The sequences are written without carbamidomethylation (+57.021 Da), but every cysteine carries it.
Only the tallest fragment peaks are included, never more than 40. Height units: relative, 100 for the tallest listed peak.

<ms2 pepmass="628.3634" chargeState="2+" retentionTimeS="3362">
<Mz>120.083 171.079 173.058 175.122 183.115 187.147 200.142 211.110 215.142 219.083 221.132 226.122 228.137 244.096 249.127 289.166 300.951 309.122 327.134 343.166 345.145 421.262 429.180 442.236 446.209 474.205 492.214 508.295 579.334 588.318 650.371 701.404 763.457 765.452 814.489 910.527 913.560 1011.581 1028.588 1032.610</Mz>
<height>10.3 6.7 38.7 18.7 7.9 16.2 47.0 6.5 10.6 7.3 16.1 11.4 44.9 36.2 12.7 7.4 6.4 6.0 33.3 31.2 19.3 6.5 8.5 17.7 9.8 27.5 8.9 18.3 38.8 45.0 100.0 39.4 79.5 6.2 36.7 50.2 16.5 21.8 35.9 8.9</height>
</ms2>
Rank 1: NLDVILGLENR - firm
Mods: none; Elemental formula: C54H94N16O18; Calculated monoisotopic mass: 1254.6932 Da; Error: +15.2 ppm; Bonds covered: 7 of 10; Observed mass: 1254.712 Da
Peak labels: 175.122 (y1) | 289.166 (y2) | 588.318 (y5) | 701.404 (y6) | 814.489 (y7) | 913.560 (y8) | 1028.588 (y9) | 228.137 (b2) | 343.166 (b3) | 442.236 (b4) | 211.110 (b2-NH3) | 200.142 (a2)

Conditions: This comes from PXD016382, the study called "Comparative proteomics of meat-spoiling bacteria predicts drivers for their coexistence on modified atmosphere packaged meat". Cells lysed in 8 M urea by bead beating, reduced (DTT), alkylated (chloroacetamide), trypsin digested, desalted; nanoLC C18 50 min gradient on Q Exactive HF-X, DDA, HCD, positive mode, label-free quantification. The sample: material: bacterial cells; medium: meat simulation medium; time: exponential growth phase. The protein sample was treated with trypsin for digestion. Acquired on Q Exactive HF-X with HCD.